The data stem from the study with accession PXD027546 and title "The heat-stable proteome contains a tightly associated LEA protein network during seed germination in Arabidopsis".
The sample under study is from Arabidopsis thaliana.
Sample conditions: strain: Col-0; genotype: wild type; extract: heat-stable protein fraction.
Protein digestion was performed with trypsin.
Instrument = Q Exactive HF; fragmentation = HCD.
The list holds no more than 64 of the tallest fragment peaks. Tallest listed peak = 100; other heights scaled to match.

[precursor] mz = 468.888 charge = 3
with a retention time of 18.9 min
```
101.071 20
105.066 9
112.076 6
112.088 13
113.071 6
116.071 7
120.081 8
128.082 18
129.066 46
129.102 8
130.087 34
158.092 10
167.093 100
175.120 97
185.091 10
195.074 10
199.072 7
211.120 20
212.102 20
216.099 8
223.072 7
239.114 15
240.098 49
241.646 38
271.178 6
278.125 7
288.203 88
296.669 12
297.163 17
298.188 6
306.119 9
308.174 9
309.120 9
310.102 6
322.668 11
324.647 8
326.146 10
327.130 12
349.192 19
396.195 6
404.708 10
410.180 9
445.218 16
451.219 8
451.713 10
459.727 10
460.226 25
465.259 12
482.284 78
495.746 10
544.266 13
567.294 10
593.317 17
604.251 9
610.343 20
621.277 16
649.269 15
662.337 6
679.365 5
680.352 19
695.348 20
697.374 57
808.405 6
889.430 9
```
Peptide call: TTDPTH(cam)QTYQR
Certainty: 0.90
Modifications: carbamidomethylation on H6 | Chemical formula: C58H89N19O22 | Bonds covered: 6 of 10 | Protein match: Late embryogenesis abundant protein 29 (LEA29, Q9LW12) | Protein positions: 214-224 | Neutral mass: 1403.642 Da | Residues whose order the peaks leave open: T1-D3, T8-Q10
Peak annotations: 101.071 -> imm Q; 112.088 -> imm R-NH3; 158.092 -> y1-NH3+; 175.120 -> y1+; 185.091 -> b2-H2O+; 445.218 -> y6++; 495.746 -> y7++; 544.266 -> y8++; 567.294 -> y4+; 695.348 -> y5+; 889.430 -> y6+